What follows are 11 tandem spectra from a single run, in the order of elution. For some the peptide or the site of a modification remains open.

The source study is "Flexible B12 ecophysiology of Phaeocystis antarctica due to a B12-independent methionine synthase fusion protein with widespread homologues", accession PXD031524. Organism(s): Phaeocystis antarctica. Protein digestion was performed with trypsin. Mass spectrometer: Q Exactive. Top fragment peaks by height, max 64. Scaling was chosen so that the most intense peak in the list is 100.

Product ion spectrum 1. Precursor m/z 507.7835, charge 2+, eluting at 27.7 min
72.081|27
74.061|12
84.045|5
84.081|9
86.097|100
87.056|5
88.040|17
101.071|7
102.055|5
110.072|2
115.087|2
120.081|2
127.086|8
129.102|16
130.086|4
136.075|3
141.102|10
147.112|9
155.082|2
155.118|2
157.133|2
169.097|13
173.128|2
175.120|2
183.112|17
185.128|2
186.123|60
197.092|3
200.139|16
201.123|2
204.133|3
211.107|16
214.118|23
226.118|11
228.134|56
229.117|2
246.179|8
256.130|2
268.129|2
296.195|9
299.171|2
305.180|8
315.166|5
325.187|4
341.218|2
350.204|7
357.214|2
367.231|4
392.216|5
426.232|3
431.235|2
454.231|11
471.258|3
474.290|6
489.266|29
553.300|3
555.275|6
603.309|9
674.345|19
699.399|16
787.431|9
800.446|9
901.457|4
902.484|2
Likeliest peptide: VQLALDEAR (confidence 45%); or NVTPQVEVK via the M+1 peak (confidence 15%); or other (confidence 40%)
Matched peaks for the leading candidate: 72.081: V immonium, 84.045: E-H2O immonium, 86.097: L/I immonium, 88.040: D immonium, 101.071: Q immonium, 102.055: E immonium, 175.120: y1, 200.139: a2, 211.107: b2-NH3, 228.134: b2, 341.218: b3, 603.309: y5, 674.345: y6, 787.431: y7

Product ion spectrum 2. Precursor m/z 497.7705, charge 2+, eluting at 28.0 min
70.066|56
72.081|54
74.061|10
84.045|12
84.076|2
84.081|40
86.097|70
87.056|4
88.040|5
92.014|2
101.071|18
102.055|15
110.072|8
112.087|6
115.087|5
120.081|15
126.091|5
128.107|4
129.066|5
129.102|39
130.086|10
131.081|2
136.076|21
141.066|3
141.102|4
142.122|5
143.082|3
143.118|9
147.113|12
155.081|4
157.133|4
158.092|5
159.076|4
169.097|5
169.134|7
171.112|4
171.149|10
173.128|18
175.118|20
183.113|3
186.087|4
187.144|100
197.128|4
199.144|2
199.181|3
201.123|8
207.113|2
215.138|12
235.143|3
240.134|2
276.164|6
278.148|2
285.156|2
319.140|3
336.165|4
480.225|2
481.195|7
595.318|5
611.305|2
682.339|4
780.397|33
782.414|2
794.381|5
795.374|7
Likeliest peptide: unidentified

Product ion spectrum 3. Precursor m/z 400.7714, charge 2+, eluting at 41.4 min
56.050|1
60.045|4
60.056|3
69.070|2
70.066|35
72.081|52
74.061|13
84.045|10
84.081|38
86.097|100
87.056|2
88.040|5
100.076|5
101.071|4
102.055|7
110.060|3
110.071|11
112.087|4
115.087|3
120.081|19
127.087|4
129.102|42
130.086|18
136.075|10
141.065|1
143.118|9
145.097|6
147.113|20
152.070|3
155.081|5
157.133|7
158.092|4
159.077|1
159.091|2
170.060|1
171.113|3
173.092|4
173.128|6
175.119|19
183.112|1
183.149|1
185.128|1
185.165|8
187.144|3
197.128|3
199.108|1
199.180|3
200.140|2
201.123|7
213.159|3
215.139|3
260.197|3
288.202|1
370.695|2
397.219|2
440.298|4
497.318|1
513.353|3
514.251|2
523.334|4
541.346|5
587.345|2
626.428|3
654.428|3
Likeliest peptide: not identified

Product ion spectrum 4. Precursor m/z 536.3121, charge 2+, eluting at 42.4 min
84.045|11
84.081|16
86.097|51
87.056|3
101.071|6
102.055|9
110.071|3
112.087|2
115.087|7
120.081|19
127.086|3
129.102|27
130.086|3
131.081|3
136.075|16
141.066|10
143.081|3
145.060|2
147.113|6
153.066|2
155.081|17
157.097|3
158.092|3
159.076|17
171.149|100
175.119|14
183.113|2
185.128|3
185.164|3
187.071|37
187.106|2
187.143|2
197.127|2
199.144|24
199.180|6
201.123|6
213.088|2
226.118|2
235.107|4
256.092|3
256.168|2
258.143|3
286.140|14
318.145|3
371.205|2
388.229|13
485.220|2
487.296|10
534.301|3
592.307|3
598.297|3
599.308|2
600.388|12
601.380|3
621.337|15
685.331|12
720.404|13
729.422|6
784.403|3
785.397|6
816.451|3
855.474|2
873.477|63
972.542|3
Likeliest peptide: unassigned

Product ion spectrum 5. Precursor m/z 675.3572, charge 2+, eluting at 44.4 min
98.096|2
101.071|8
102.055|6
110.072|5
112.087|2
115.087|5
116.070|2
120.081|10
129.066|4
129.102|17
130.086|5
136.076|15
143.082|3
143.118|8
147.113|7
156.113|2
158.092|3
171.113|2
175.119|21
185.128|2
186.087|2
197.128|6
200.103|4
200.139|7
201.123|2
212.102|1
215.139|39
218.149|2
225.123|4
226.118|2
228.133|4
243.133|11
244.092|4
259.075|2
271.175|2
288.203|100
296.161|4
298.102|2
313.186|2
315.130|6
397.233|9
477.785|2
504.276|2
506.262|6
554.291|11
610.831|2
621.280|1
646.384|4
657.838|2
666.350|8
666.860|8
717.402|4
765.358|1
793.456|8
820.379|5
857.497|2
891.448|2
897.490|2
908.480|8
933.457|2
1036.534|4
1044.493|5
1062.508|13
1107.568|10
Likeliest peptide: unknown

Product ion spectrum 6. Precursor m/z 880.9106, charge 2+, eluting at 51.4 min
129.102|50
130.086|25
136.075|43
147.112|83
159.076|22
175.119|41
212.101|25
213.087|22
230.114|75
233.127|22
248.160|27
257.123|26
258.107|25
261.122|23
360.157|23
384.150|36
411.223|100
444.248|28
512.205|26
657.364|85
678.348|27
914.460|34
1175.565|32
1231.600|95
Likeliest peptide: GDTQQGPYEGAFVYTK (confidence 90%)
PTMs: none
Matched peaks: 129.102: y1-H2O, 130.086: y1-NH3, 136.075: Y immonium, 147.112: y1, 212.101: int TQ-H2O, 230.114: int TQ, 233.127: int PY-CO, 248.160: y2, 257.123: int QQ, 258.107: int EGA, 261.122: int PY, 384.150: b4-H2O, 411.223: y3, 512.205: b5-H2O, 657.364: y5, 914.460: y8, 1231.600: y11

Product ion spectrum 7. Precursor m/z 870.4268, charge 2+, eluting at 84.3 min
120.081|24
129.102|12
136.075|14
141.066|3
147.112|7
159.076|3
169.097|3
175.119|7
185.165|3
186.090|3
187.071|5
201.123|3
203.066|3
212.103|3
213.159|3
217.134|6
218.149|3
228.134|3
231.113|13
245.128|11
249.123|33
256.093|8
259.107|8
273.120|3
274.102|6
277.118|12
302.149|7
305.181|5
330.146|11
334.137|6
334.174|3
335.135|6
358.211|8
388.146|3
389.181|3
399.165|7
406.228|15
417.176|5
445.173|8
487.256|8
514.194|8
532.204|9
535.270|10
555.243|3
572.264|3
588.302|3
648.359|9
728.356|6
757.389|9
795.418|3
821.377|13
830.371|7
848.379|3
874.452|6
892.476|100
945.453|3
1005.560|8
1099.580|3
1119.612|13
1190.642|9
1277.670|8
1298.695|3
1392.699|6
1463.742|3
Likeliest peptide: no reliable match

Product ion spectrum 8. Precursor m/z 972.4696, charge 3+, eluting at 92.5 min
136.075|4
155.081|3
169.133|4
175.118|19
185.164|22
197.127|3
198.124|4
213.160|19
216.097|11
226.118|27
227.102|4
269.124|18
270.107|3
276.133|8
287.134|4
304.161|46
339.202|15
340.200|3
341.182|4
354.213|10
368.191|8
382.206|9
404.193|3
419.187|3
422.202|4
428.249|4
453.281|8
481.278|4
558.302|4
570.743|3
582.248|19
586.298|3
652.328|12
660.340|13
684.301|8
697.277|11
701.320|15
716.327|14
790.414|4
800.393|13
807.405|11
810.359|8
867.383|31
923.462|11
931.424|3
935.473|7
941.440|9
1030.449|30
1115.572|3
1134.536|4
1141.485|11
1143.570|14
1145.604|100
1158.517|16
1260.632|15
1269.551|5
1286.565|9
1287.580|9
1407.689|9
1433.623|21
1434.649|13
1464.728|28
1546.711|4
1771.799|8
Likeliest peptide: no reliable match
Part of the spectrum fits: VLSQPDKDM(+15.99)LPQIFQQYGLDYDER (3+, m/z 972.13): 175.118: y1, 213.160: b2, 304.161: y2, 419.187: y3, 428.249: b4, 582.248: y4, 697.277: y5, 810.359: y6, 867.383: y7, 1030.449: y8, 1143.570: b10, 1286.565: y10, 1546.711: y12

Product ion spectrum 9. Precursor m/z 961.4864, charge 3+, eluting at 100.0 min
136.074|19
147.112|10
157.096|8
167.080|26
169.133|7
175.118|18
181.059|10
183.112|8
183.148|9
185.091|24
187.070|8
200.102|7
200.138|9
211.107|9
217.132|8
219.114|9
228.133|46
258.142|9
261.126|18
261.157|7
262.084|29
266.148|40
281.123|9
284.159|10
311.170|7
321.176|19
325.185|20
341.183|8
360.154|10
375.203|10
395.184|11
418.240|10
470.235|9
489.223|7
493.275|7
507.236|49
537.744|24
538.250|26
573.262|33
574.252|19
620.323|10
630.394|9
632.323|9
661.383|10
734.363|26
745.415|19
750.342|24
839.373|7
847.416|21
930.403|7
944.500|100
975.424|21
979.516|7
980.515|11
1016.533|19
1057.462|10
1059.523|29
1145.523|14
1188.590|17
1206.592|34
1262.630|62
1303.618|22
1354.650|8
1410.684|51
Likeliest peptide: no reliable match
Part of the spectrum fits: NM(+15.99)ISGAAQADVALLM(+15.99)VPADGNFTTAIQK (3+, m/z 960.48): 147.112: y1, 262.084: b2, 661.383: y6, 975.424: b10, 979.516: y9, 1145.523: b12, 1262.630: y12

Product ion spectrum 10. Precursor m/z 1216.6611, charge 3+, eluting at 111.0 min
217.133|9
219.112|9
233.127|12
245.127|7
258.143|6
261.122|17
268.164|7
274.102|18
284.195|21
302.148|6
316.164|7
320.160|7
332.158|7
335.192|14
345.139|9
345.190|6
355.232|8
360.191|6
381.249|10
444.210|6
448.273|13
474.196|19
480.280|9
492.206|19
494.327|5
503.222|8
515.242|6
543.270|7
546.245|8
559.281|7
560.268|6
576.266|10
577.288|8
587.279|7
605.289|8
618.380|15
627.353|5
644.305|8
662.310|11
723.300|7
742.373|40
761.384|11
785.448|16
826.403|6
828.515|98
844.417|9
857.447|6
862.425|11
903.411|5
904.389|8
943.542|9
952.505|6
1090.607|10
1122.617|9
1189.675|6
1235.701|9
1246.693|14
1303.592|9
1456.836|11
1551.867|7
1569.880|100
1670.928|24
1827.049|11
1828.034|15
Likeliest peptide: unidentified

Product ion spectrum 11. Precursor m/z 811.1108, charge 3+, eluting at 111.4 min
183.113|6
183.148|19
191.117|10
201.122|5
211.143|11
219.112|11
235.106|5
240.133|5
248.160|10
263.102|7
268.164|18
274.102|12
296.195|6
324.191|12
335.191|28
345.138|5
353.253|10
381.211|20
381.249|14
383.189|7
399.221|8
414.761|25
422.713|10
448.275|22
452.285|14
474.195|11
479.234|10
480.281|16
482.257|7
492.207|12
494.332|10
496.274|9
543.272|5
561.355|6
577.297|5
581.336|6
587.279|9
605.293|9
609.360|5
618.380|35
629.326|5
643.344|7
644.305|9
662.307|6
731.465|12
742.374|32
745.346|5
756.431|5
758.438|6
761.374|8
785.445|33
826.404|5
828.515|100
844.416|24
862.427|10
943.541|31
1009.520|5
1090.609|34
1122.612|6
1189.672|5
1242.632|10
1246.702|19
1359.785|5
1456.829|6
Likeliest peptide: no reliable match